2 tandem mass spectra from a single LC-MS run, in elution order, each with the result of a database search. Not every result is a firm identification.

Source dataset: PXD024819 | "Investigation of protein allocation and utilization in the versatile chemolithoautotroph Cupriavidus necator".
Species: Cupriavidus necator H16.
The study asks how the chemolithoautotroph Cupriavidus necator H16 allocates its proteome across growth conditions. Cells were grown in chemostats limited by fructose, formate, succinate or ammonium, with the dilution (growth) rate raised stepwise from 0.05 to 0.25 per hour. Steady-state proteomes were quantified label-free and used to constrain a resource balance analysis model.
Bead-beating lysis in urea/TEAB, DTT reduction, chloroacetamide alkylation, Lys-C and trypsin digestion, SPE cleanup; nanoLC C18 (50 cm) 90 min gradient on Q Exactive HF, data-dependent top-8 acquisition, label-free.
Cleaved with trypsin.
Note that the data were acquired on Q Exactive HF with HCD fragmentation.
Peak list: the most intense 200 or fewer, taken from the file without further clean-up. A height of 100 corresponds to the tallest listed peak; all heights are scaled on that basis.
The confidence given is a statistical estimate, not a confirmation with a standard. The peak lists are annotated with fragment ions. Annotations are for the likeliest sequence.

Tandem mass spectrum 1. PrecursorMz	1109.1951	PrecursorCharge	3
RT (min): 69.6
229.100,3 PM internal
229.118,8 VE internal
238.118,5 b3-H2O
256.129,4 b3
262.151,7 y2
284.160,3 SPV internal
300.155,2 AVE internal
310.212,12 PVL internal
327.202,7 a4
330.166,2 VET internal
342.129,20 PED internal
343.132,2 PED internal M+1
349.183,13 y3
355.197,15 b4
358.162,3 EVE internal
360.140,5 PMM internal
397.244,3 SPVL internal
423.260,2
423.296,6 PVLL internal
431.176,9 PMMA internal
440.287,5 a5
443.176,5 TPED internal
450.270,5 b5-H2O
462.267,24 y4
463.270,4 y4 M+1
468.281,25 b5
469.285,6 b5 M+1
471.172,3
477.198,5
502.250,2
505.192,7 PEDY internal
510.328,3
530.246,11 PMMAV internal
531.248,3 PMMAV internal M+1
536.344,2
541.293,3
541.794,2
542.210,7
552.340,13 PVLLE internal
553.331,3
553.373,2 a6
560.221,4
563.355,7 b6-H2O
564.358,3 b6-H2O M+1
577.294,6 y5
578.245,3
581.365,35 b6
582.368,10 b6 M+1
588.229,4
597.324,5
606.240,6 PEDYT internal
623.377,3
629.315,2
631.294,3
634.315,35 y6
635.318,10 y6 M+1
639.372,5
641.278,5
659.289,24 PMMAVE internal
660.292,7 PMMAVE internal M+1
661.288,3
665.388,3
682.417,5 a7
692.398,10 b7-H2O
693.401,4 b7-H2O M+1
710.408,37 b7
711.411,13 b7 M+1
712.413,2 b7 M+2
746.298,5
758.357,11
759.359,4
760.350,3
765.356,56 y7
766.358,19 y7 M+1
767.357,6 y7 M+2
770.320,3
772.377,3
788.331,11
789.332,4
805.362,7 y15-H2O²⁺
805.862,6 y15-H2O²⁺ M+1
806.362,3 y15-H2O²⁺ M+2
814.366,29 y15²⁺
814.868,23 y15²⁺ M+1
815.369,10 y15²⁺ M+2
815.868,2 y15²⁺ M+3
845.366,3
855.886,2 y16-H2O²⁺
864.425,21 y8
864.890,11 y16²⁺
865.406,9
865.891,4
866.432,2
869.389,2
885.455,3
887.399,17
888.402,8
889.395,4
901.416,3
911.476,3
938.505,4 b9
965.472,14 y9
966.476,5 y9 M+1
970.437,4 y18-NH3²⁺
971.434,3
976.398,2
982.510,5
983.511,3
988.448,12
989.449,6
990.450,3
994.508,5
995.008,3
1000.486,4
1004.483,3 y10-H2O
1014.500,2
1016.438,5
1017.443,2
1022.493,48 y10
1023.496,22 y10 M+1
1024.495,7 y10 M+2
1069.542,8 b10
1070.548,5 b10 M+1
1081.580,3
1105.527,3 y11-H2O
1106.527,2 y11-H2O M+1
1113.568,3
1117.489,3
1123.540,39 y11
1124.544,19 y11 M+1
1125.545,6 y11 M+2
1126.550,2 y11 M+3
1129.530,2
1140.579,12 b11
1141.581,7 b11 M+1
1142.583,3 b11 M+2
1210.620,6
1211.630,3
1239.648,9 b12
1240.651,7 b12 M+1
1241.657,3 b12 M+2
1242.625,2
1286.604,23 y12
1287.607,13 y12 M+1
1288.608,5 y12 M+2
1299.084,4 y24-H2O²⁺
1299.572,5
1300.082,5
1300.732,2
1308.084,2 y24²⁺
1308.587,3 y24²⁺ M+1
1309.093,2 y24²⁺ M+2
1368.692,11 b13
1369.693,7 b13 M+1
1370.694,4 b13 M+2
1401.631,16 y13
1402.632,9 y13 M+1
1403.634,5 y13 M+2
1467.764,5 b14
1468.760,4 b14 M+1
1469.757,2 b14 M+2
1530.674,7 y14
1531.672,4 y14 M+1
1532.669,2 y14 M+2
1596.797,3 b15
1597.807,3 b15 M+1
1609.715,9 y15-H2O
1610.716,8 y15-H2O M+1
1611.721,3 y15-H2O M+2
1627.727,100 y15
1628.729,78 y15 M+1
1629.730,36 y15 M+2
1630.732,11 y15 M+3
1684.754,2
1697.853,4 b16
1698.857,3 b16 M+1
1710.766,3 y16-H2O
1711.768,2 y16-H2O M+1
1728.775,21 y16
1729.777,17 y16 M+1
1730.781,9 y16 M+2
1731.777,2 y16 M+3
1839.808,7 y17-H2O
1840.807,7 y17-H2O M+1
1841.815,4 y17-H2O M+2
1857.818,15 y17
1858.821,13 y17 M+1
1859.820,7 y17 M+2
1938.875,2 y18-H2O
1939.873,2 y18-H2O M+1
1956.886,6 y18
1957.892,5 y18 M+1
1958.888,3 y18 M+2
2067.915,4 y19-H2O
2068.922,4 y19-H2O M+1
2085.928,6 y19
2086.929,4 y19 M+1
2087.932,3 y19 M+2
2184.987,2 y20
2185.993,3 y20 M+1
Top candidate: ASPVLLEPMMAVEVETPEDYTGTVMGDLSSR via the M+1 peak (almost certain, 99%)

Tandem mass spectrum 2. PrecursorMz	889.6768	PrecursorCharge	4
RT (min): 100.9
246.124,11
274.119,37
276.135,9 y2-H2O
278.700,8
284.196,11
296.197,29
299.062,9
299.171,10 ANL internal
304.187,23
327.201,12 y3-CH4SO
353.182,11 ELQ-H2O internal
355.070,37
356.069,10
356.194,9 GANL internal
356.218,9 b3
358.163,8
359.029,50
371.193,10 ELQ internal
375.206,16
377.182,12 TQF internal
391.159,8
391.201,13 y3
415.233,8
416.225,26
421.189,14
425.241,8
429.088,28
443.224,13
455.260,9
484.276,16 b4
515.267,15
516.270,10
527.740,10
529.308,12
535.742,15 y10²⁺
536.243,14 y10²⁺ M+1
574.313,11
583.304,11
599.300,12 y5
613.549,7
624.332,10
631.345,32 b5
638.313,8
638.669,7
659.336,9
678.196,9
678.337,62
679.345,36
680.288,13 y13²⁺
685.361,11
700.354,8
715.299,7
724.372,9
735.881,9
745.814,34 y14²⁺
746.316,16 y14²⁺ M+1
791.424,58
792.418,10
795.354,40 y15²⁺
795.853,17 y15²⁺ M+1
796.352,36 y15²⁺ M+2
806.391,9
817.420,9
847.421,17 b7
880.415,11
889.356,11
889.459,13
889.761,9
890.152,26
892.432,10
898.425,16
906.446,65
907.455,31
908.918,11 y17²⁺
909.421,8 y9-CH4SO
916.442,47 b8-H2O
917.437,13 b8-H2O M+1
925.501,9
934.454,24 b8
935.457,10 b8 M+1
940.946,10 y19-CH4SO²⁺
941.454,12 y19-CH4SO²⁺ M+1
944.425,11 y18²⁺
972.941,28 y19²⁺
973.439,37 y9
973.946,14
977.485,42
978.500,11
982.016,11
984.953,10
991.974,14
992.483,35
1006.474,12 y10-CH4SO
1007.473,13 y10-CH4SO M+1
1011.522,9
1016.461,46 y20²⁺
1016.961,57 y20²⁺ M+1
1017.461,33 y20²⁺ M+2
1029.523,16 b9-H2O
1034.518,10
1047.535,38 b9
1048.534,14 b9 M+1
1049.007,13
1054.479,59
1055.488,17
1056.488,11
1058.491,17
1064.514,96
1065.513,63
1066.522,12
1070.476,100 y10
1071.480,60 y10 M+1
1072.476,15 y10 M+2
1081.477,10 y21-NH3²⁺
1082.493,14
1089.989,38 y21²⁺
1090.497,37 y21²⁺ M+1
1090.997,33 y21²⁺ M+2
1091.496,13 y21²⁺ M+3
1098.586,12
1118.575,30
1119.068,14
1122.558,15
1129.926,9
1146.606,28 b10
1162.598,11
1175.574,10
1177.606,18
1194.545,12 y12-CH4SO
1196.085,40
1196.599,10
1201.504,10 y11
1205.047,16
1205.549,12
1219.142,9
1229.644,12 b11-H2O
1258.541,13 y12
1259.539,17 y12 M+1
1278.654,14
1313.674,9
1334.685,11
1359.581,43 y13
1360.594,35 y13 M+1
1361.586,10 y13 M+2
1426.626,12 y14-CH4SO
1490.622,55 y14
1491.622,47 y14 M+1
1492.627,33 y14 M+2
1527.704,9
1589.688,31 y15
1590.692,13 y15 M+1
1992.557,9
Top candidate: IELQFSESLVTQFSGANLVMTGMPGMADHAPM(ox)K via the M+2 peak (about even, 55%) / IELQFSESLVTQFSGANLVMTGMPGM(ox)ADHAPMK via the M+2 peak (about even, 40%)
Localization is not certain.